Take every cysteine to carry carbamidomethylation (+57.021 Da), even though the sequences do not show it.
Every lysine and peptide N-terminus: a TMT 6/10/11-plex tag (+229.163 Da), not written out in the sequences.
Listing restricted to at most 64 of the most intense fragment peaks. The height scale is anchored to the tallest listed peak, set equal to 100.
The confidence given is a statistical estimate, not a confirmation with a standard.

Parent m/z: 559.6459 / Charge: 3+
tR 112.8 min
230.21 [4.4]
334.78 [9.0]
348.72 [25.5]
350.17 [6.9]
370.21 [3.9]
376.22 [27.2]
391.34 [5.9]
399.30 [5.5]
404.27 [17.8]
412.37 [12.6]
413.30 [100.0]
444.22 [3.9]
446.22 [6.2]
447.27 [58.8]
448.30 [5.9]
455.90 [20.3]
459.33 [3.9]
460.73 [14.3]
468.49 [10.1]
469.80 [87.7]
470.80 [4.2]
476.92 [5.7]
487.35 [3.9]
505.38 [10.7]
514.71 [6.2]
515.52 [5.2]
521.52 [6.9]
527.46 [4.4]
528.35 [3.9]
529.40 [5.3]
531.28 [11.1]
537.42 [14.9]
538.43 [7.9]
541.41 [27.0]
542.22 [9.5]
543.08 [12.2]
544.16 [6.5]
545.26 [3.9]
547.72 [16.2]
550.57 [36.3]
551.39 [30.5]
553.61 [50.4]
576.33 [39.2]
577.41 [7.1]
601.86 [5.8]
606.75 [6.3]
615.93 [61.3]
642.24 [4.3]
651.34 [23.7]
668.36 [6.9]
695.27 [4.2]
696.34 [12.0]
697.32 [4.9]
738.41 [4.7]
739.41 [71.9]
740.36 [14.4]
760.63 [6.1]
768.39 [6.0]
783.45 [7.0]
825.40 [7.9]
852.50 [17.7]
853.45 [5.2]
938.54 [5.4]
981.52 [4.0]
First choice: TLN[+0.9840]HEIYEAK
How sure: highly likely
Also possible: n/a
Modified residues: deamidation on N3
Calculated mass: 1675.9187 Da
Error: -1.7 ppm
Matched intensity: 66%
Backbone bonds with an ion: 7 of 9
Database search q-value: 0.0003
Assigned peaks: 376.22 y1 | 447.27 y2 | 576.33 y3 | 739.41 y4 | 370.21 y4++ | 852.50 y5 | 981.52 y6 | 444.22 b2 | 696.34 b4 | 348.72 b4++ | 825.40 b5 | 413.30 b5++ | 938.54 b6 | 469.80 b6++ | 615.93 b8++ | 651.34 b9++ | 404.27 b5-H2O++ | 460.73 b6-H2O++ | 531.28 a3 | 668.36 a4 | 553.61 p-H2O+++ | 448.30 y2 13C | 577.41 y3 13C | 697.32 b4 13C | 740.36 y4 13C | 853.45 y5 13C

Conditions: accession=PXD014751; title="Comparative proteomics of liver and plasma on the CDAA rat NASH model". Sample organism: Rattus norvegicus. Experimental condition: strain: Han Wistar (RjHan:WI); time: 12 weeks on diet; diet: CDAA and CSAA animals mixed in one TMT plex. The proteins underwent trypsin digestion. Setup: Orbitrap Fusion Lumos, CID. Fragments were measured at unit resolution, so match them within 0.5 m/z.